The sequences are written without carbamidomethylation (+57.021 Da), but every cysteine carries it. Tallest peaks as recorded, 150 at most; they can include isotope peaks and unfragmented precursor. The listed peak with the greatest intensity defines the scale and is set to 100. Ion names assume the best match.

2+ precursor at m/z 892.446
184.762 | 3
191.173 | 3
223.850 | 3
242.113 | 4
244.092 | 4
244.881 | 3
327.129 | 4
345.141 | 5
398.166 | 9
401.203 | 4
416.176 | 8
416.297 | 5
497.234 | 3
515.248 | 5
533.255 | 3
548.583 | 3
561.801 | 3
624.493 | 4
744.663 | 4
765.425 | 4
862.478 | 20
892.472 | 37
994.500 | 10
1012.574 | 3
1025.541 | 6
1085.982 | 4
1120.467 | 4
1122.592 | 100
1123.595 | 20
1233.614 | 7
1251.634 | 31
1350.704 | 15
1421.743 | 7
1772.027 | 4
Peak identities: 416.297 is y3, 765.425 is y6, 862.478 is y7, 1025.541 is y8, 1122.592 is y9, 561.801 is y9^2+, 1251.634 is y10, 1350.704 is y11, 1421.743 is y12, 533.255 is b6, 244.092 is b3-H2O, 345.141 is b4-H2O, 416.176 is b5-H2O, 515.248 is b6-H2O, 401.203 is internal-TAVE, 1123.595 is y9 iso1
Shortlist:
* SSSTAVEPYPGYELRK | 99%
Modified residues: none; Chemical formula: C79H122N20O27; Explained intensity: 68%; Termini: one end was not made by the enzyme; Stretches of unproven order: S1-T4, G11-E13, L14-K16

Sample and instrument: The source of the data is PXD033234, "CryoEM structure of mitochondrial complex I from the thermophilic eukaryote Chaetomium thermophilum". The biological material was derived from Thermochaetoides thermophila. Sample details: material: purified mitochondrial complex I. Proteolysis: trypsin. Instrument used: Orbitrap Fusion Lumos. Fragmentation used: HCD.